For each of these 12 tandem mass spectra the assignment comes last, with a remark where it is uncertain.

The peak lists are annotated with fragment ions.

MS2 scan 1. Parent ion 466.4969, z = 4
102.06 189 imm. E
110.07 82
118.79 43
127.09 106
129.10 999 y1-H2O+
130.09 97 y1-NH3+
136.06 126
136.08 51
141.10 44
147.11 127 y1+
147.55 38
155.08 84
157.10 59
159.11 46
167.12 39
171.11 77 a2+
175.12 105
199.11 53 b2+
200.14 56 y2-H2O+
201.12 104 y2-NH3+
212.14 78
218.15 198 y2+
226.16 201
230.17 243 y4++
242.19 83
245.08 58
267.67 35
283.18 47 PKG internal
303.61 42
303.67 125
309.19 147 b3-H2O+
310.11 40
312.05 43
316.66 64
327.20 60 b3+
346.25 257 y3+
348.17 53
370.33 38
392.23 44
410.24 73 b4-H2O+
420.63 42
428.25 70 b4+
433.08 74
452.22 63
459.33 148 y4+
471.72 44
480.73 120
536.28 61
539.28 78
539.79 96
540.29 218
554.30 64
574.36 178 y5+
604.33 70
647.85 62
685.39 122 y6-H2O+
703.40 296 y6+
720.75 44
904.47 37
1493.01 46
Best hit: TPKTPKGPS[Phospho]SVEDIKAK (prob. 40%); or TPKT[Phospho]PKGPSSVEDIKAK (prob. 30%); or TPKTPKGPSS[Phospho]VEDIKAK (prob. 30%)
Taxon: Homo sapiens
Neutral mass: 1861.958 Da

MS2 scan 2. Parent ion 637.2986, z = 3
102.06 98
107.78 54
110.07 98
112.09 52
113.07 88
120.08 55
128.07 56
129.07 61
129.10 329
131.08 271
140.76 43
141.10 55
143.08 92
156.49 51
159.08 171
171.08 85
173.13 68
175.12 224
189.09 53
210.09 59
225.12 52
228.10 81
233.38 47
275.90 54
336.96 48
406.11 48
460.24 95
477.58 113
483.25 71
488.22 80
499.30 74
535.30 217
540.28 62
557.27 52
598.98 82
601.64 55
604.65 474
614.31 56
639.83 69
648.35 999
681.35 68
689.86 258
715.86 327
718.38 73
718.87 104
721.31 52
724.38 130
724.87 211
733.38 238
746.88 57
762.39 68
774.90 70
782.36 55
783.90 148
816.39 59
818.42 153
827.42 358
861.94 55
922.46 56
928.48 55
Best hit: not identified
Neutral mass: 1908.874 Da

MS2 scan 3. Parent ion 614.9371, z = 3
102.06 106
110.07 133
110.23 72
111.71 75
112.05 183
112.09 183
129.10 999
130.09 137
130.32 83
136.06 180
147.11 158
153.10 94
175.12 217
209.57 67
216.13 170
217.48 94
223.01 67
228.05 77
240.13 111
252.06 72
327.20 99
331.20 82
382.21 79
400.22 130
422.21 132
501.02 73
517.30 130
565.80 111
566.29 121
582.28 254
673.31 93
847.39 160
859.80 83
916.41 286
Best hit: not identified
Neutral mass: 1841.789 Da

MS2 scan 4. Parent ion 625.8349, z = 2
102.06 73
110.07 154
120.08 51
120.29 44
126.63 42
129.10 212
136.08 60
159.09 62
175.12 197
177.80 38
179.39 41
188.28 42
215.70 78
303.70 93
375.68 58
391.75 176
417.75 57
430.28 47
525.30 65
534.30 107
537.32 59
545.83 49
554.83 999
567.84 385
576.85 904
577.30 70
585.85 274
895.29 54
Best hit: none found
Neutral mass: 1249.655 Da

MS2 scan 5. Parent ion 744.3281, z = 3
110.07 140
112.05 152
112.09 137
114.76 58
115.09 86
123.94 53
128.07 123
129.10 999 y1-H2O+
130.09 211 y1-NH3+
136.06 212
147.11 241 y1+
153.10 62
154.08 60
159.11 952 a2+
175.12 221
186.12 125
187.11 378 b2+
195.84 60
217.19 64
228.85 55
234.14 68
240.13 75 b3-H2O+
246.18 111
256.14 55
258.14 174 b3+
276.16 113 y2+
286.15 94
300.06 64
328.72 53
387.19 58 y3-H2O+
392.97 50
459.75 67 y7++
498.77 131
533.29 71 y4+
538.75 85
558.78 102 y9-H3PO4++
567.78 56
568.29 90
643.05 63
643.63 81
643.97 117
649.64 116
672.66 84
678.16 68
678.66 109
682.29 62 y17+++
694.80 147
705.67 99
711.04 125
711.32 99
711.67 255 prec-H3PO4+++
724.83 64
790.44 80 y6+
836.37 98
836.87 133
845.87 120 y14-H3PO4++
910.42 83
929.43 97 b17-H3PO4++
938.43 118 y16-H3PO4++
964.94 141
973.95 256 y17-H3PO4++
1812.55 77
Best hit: SVAGKEDNTDT[Phospho]DQEKKEEK (prob. 55%); or SVAGKEDNT[Phospho]DTDQEKKEEK (prob. 40%)
Taxon: Homo sapiens
Neutral mass: 2229.962 Da

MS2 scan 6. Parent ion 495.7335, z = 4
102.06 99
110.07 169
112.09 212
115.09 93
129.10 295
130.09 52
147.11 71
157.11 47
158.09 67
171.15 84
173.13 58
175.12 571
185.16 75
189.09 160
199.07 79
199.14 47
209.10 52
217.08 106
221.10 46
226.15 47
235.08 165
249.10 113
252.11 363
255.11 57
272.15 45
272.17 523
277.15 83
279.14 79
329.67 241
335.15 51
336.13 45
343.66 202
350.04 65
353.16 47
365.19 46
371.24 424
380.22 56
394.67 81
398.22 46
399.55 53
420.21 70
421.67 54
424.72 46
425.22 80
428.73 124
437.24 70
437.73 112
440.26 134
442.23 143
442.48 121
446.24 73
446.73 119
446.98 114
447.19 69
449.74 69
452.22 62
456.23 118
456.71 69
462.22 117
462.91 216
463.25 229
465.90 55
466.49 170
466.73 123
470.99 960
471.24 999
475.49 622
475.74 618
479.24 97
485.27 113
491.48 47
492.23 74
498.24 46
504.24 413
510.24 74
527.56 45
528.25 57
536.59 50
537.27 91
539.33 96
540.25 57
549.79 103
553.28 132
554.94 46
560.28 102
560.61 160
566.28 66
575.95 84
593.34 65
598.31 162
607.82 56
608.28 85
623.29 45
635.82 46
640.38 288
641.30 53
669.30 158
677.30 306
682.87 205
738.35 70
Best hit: no reliable match
Neutral mass: 1978.905 Da

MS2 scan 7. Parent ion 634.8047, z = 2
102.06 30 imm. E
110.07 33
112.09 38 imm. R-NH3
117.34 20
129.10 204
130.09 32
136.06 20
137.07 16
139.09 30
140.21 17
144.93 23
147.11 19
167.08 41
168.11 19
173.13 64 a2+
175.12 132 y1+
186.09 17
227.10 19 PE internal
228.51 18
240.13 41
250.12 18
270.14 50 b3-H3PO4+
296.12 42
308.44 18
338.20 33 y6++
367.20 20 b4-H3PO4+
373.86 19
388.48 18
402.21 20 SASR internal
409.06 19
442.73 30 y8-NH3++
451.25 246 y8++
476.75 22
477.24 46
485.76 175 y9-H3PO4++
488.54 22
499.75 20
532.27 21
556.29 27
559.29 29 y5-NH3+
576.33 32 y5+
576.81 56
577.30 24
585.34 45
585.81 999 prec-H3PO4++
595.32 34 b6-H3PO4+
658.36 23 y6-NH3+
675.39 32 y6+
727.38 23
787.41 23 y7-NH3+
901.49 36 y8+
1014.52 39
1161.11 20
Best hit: SIS[Phospho]PEVSASRR (prob. 98%)
Bonds covered: 4 of 10
Taxon: Homo sapiens
Neutral mass: 1267.595 Da

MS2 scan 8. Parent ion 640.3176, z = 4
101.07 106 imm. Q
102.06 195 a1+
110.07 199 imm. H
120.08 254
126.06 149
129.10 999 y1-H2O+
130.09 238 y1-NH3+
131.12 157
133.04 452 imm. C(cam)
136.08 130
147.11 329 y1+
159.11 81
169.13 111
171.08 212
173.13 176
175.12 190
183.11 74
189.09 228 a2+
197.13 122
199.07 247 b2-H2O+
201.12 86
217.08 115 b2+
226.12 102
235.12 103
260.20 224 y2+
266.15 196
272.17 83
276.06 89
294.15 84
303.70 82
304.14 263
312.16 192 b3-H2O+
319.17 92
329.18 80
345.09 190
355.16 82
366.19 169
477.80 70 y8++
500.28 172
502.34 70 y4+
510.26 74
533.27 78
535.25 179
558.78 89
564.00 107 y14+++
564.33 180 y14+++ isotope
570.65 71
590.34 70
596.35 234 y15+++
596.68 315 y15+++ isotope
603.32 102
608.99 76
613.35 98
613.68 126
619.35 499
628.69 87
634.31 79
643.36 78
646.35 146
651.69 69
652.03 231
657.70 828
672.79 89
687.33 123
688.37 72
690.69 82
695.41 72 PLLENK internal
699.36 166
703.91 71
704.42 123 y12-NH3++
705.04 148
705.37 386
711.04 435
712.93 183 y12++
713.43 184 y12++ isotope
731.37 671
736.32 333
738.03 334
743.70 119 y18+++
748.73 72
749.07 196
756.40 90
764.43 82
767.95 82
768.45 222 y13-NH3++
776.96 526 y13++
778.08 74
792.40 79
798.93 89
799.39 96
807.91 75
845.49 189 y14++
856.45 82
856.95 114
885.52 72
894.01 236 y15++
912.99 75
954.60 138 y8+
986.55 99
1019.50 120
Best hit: ESLC[Carbamidomethyl]DS[Phospho]PHQNLSRPLLENKLK (prob. 85%); or ES[Phospho]LC[Carbamidomethyl]DSPHQNLSRPLLENKLK (prob. 10%)
Bonds covered: 10 of 20
Taxon: Homo sapiens
Neutral mass: 2557.241 Da

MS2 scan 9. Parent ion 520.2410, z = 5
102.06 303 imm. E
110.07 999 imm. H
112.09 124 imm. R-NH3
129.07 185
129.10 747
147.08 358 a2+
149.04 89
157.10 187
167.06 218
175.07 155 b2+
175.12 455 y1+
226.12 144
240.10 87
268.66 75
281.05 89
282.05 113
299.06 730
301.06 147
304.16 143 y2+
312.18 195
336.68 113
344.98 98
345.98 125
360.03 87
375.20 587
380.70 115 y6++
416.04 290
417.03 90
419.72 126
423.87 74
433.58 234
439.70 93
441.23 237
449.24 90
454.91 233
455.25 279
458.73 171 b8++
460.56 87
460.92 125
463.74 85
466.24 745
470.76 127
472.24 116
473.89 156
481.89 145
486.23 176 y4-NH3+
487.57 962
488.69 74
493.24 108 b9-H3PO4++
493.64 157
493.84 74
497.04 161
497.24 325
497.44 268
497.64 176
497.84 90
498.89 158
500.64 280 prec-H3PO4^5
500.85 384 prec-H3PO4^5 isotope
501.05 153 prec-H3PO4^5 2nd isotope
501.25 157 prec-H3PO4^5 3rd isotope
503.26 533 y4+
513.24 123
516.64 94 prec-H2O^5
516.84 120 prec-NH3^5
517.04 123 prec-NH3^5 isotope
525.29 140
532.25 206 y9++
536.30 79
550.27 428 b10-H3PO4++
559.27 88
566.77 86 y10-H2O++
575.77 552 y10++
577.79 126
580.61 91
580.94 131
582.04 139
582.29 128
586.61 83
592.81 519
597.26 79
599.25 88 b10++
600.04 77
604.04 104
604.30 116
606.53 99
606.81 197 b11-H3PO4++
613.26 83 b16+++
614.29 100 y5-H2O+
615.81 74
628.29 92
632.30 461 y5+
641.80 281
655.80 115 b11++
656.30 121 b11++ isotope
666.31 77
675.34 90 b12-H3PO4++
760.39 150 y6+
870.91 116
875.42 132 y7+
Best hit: SSSLNRRDS[Phospho]NLHSSTDKEQAER (prob. 55%); or SSS[Phospho]LNRRDSNLHSSTDKEQAER (prob. 35%)
Taxon: Homo sapiens
Neutral mass: 2596.169 Da

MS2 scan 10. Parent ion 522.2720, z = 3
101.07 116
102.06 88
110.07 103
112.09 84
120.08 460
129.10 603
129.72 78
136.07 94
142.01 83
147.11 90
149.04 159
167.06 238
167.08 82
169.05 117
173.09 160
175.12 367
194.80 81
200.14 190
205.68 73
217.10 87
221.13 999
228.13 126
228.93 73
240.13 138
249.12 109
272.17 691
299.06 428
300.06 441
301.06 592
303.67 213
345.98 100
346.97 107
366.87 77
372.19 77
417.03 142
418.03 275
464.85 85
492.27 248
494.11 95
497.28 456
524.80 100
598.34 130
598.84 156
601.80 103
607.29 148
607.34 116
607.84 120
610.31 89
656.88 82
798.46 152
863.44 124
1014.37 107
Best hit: unknown
Neutral mass: 1563.794 Da

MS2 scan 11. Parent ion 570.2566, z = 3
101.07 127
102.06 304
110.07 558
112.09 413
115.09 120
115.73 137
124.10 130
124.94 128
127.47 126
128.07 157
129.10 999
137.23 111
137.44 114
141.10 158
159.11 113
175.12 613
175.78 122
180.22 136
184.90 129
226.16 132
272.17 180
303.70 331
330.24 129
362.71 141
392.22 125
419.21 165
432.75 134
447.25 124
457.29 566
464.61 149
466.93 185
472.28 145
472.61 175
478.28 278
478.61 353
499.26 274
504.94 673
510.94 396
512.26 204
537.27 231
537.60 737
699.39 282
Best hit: unidentified
Neutral mass: 1707.748 Da

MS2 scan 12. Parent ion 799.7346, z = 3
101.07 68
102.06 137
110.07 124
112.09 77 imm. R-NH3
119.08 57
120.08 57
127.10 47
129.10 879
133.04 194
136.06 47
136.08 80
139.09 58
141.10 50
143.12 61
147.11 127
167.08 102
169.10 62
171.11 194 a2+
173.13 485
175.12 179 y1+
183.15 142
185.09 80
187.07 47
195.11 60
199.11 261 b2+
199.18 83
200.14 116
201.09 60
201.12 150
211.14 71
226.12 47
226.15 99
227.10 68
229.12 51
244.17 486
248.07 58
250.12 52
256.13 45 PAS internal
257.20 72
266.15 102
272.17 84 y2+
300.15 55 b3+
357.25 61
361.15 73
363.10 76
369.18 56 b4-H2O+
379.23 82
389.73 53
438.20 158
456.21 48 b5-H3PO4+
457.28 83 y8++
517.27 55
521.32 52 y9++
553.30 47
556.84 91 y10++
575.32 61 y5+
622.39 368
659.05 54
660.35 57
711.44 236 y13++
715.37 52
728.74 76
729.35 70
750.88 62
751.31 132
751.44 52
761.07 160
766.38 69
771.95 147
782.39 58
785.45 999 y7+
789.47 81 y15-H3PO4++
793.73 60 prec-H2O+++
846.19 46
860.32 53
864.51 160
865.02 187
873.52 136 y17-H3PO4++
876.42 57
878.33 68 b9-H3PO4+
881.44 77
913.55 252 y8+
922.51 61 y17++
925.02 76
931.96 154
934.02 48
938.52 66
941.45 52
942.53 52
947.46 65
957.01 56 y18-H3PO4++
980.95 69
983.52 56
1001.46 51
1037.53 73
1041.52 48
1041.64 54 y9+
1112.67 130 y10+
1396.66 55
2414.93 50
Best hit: TPTSS[Phospho]PASS[Phospho]PLVAKKPLTTTPR (prob. 70%); or TPTSS[Phospho]PAS[Phospho]SPLVAKKPLTTTPR (prob. 25%)
Taxon: Homo sapiens
Neutral mass: 2396.182 Da

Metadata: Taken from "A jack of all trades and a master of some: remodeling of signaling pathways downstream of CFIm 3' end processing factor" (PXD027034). Sample from Homo sapiens. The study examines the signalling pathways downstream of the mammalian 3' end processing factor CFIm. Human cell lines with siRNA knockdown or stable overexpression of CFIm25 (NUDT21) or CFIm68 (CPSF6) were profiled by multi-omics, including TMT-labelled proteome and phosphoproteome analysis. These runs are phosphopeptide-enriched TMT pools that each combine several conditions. Run on Q Exactive HF.